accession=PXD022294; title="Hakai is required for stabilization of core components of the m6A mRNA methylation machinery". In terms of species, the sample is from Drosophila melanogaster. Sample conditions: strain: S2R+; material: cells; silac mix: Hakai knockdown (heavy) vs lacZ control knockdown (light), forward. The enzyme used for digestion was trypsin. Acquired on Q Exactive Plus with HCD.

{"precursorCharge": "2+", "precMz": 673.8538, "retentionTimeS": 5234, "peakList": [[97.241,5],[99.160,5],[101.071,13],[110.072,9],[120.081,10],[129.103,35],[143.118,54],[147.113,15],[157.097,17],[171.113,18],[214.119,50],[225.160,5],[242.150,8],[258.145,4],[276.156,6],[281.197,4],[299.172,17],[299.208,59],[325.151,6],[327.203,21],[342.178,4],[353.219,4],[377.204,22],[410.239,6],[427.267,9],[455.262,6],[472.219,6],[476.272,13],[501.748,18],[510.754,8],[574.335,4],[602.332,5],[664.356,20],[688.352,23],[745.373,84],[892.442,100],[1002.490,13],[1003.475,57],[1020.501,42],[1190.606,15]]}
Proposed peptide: GVGIQFGPDVTEK
Posterior probability: 99%
PTMs: none
Elemental formula: C60H95N15O20
Calculated monoisotopic mass: 1345.6878 Da
Explained intensity: 91%
Bonds covered: 10 of 12
Protein match: protein-serine/threonine phosphatase (PpD3, Q9VH81)
Protein positions: 423-435
Taxon: Drosophila melanogaster
Measured neutral mass: 1345.693 Da
Peak labels:
y1 +K	147.113
y2 +E	276.156
y3 +T	377.204
y4 +V	476.272
y6 +PD	688.352
y7 +G	745.373
y8 +F	892.442
y9 +Q	1020.501
y9++	510.754
y11 +GI	1190.606
b2 +GV	157.097
b3 +G	214.119
b4 +I	327.203
b5 +Q	455.262
b6 +F	602.332
y2-H2O	258.145
y9-H2O	1002.490
y9-NH3	1003.475
y9-H2O++	501.748
a2	129.103
a4	299.208
a5	427.267
a6	574.335
GI-CO internal	143.118
GI internal	171.113
IQ internal	242.150
GIQ internal	299.172
imm(Q)	101.071
imm(F)	120.081